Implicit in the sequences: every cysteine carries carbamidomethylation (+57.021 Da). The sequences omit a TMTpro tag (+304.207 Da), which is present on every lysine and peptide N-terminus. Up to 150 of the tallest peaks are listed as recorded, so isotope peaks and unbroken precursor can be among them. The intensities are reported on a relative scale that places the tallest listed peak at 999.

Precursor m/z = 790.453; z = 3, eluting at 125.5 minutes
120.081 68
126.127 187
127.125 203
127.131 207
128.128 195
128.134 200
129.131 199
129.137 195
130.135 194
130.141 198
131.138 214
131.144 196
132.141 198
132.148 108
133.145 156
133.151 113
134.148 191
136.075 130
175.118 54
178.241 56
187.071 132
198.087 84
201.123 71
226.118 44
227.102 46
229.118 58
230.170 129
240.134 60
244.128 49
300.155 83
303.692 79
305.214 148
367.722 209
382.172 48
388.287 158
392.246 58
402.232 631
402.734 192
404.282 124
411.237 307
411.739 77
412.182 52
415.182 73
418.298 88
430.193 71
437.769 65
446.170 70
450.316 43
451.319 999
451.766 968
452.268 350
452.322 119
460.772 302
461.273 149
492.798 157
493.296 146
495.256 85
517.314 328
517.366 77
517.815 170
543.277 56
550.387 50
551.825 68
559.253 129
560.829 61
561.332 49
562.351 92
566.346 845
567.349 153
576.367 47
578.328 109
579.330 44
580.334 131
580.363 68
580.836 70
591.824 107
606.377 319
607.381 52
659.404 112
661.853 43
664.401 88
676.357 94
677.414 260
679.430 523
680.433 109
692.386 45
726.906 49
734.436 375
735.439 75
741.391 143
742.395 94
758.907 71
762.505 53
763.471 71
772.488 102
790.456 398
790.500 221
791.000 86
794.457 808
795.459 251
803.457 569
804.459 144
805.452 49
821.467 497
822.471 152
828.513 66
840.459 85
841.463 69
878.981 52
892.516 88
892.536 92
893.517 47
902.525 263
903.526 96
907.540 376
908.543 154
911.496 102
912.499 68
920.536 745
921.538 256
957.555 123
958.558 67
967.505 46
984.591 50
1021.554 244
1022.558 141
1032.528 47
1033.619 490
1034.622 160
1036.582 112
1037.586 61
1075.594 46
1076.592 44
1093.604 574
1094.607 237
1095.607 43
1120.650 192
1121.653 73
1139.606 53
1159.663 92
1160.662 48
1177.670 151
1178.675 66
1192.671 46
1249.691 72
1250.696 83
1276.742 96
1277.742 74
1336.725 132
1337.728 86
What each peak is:
  451.319 y(1) +K
  566.346 y(2) +D
  679.430 y(3) +L
  794.457 y(4) +D
  907.540 y(5) +L
  1036.582 y(6) +E
  1093.604 y(7) +G
  1192.671 y(8) +V
  1249.691 y(9) +G
  1336.725 y(10) +S
  392.246 b(1) +S
  606.377 b(3) +TL
  734.436 b(4) +Q
  821.467 b(5) +S
  920.536 b(6) +V
  1033.619 b(7) +I
  1120.650 b(8) +S
  1177.670 b(9) +G
  1276.742 b(10) +V
  1075.594 y(7)-H2O
  803.457 b(5)-H2O
  902.525 b(6)-H2O
  1159.663 b(9)-H2O
  892.536 a(6)
  790.456 parent+++
  187.071 int. GE
  201.123 int. IS
  226.118 int. SGV-H2O
  229.118 int. LD
  244.128 int. SGV
  300.155 int. GEL
  415.182 int. GELD
  305.214 tag ion
  126.127 tag reporter
  127.125 tag reporter
  127.131 tag reporter
  128.128 tag reporter
  128.134 tag reporter
  129.131 tag reporter
  129.137 tag reporter
  130.135 tag reporter
  130.141 tag reporter
  131.138 tag reporter
  131.144 tag reporter
  132.141 tag reporter
  132.148 tag reporter
  133.145 tag reporter
  133.151 tag reporter
  134.148 tag reporter
  452.322 y(1) iso1
  567.349 y(2) iso1
  607.381 b(3) iso1
  680.433 y(3) iso1
  735.439 b(4) iso1
  795.459 y(4) iso1
  804.459 b(5)-H2O iso1
  822.471 b(5) iso1
  903.526 b(6)-H2O iso1
  908.543 y(5) iso1
  921.538 b(6) iso1
  1034.622 b(7) iso1
  1037.586 y(6) iso1
  1076.592 y(7)-H2O iso1
  1094.607 y(7) iso1
  1095.607 y(7) iso2
  1121.653 b(8) iso1
  1160.662 b(9)-H2O iso1
  1178.675 b(9) iso1
  1250.696 y(9) iso1
  1277.742 b(10) iso1
  1337.728 y(10) iso1
Interpretation: STLQSVISGVGELDLDK - 99%
Modified residues: only the fixed ones
Molecular formula: C91[13C]14H179N21[15N]4O35
Theoretical neutral mass: 2368.3347 Da
Matched intensity: 61%
Bond coverage: 15 of 16
Protein's organism: Homo sapiens
Observed mass: 2368.337 Da

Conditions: The origin of the sample is Homo sapiens. Recorded for this sample: strain: GSC456; material: glioblastoma stem cells; health: glioblastoma; fraction: 04. Digestion enzyme: trypsin. Fragment spectra were generated by HCD and measured on Orbitrap Fusion Lumos.